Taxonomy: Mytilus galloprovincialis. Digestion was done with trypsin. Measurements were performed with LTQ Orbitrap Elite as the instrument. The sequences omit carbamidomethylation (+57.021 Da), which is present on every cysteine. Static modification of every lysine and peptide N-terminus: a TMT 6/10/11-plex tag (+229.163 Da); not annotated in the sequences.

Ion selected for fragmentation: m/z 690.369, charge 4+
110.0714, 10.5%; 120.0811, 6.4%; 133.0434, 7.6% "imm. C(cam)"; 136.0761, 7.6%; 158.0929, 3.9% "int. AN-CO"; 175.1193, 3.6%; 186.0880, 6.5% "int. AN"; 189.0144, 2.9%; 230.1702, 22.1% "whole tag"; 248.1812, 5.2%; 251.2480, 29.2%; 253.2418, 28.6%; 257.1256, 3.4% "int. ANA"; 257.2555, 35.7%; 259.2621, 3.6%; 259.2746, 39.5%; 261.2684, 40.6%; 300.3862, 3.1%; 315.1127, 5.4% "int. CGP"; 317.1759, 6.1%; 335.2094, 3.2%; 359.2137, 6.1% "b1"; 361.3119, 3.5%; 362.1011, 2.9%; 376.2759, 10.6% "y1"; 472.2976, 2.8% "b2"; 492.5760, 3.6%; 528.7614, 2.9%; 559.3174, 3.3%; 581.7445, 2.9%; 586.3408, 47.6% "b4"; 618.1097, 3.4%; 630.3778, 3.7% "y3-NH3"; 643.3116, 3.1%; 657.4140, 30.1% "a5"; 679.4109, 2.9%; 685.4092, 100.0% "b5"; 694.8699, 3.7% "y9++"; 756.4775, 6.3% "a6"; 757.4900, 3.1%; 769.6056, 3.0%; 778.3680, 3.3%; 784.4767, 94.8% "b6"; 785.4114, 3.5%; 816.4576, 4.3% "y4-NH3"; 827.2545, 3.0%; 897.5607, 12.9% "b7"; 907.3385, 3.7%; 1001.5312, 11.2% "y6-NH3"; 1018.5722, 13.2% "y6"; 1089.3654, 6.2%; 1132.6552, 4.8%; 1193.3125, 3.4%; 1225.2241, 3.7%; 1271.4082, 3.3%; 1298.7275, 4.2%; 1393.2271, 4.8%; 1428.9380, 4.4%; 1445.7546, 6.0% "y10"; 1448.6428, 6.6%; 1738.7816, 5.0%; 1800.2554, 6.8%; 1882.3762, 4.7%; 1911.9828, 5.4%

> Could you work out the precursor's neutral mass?
In daltons, 2757.447, from (m/z − 1.00728) × 4.

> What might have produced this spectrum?
EIGGVVLANACGPCIGQWDRK
Chance of being right: 0.99

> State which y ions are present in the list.
y1, y6, y9 and y10.